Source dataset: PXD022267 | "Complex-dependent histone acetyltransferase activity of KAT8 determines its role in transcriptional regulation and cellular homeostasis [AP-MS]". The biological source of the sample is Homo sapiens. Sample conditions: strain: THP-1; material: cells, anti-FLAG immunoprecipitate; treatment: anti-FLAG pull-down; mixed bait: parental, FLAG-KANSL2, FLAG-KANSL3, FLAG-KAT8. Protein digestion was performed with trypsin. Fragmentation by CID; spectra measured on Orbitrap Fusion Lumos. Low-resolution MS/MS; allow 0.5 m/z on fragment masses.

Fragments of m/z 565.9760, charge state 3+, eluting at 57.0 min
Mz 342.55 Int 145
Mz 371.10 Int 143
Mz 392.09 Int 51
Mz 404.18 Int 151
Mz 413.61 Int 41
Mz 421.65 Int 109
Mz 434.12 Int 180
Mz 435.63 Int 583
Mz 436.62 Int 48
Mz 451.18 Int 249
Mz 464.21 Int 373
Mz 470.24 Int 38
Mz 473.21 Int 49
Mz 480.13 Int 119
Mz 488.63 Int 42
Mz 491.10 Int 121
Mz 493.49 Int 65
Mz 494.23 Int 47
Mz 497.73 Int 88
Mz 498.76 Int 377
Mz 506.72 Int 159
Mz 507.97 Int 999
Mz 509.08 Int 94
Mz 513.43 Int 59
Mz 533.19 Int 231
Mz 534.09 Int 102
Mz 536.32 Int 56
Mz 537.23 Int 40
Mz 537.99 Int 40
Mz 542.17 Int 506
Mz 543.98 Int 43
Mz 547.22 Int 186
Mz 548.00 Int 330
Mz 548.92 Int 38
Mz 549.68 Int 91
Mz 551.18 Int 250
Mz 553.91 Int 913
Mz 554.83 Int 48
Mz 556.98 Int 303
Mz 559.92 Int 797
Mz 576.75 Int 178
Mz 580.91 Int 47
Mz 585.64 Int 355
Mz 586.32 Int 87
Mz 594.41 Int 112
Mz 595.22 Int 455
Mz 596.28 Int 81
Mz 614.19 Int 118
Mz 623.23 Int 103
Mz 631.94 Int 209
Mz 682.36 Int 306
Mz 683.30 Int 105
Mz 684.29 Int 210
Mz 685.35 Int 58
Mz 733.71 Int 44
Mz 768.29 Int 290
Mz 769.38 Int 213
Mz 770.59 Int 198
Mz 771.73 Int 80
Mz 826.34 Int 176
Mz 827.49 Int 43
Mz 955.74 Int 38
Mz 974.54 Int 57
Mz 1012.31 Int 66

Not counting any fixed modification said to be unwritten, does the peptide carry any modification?
Yes. The peptide carries the following: a TMTpro tag on the N-terminus and a TMTpro tag on K11.

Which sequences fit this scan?
1. [TMTpro]-ELHGEGSSSGK[TMTpro] (99%)

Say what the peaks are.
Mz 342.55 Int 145 b3++
Mz 371.10 Int 143 b4++
Mz 392.09 Int 51 none
Mz 404.18 Int 151 none
Mz 413.61 Int 41 y6++
Mz 421.65 Int 109 y10+++
Mz 434.12 Int 180 b1
Mz 435.63 Int 583 b5++
Mz 436.62 Int 48 none
Mz 451.18 Int 249 y1
Mz 464.21 Int 373 b6++
Mz 470.24 Int 38 none
Mz 473.21 Int 49 none
Mz 480.13 Int 119 none
Mz 488.63 Int 42 none
Mz 491.10 Int 121 none
Mz 493.49 Int 65 none
Mz 494.23 Int 47 none
Mz 497.73 Int 88 none
Mz 498.76 Int 377 b7-H2O++
Mz 506.72 Int 159 y8++
Mz 507.97 Int 999 b7++
Mz 509.08 Int 94 none
Mz 513.43 Int 59 none
Mz 533.19 Int 231 none
Mz 534.09 Int 102 none
Mz 536.32 Int 56 none
Mz 537.23 Int 40 none
Mz 537.99 Int 40 none
Mz 542.17 Int 506 b8-H2O++
Mz 543.98 Int 43 none
Mz 547.22 Int 186 b2
Mz 548.00 Int 330 none
Mz 548.92 Int 38 none
Mz 549.68 Int 91 none
Mz 551.18 Int 250 b8++
Mz 553.91 Int 913 none
Mz 554.83 Int 48 none
Mz 556.98 Int 303 none
Mz 559.92 Int 797 p-H2O+++
Mz 576.75 Int 178 none
Mz 580.91 Int 47 none
Mz 585.64 Int 355 b9-H2O++
Mz 586.32 Int 87 none
Mz 594.41 Int 112 none
Mz 595.22 Int 455 y3
Mz 596.28 Int 81 y3 isotope
Mz 614.19 Int 118 b10-H2O++
Mz 623.23 Int 103 none
Mz 631.94 Int 209 y10++
Mz 682.36 Int 306 y4
Mz 683.30 Int 105 y4 isotope
Mz 684.29 Int 210 b3
Mz 685.35 Int 58 b3 isotope
Mz 733.71 Int 44 none
Mz 768.29 Int 290 none
Mz 769.38 Int 213 none
Mz 770.59 Int 198 none
Mz 771.73 Int 80 none
Mz 826.34 Int 176 y6
Mz 827.49 Int 43 y6 isotope
Mz 955.74 Int 38 none
Mz 974.54 Int 57 none
Mz 1012.31 Int 66 y8

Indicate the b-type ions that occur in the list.
b1, b2, b3, b4, b5, b6, b7 and b8.

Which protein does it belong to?
Small ribosomal subunit protein eS1 (RPS3A, P61247), residues 230 to 240.

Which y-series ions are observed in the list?
y1, y3, y4, y6, y8 and y10.